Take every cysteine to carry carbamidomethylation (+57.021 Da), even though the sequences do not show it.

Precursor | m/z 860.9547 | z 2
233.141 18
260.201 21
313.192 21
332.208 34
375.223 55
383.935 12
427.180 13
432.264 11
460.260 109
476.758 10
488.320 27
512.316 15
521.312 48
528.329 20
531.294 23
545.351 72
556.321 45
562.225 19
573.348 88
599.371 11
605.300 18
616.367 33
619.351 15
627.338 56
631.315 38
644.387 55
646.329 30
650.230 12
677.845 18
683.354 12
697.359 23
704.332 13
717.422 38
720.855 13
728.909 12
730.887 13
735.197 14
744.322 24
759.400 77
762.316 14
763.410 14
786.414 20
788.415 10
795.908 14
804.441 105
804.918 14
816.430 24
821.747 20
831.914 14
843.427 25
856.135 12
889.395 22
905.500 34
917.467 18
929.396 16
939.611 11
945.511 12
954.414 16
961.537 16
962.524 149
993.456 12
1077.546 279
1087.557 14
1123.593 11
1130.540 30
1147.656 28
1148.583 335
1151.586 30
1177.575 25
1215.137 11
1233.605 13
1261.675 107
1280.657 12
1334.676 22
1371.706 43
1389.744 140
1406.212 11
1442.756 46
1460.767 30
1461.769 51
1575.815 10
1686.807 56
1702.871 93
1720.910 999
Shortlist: {"IFAQLADGTSTQIDIK": "90%"}
Calculated mass: 1719.9043 Da; Precursor error: -5.5 ppm; Bonds covered: 13 of 15; Taxon: Phytophthora nicotianae
Interpreted peaks: y11 at 1148.58, y10 at 1077.55, y9 at 962.52, y13 at 1389.74, b4 at 460.26, y12 at 1261.68, y7 at 804.44, b5 at 573.35, b7 at 759.40, a5 at 545.35, b6-NH3 at 627.34, y3 at 375.22, b6 at 644.39, y14 isotope at 1461.77, y14-H2O at 1442.76, b5-NH3 at 556.32, y13-H2O at 1371.71, y6 at 717.42, y8 at 905.50, y5 at 616.37, y14 at 1460.77, y4 at 488.32, b8 at 816.43, y2 at 260.20, b9 at 917.47, b11-H2O at 1087.56, y15-NH3++ at 795.91, b12 at 1233.61, y14++ at 730.89, y9-NH3 at 945.51, a4 at 432.26

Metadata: The sample comes from Phytophthora nicotianae. Sample conditions: material: zoospore flagella membrane fraction; time: zoospore stage; medium: V8 liquid medium, then 2% water agar for 7 days, zoospores released in water; extract: membrane-enriched (Mem-PER), SDS-PAGE gel band in-gel tryptic digest. Digestion was done with trypsin. Instrument | timsTOF Pro.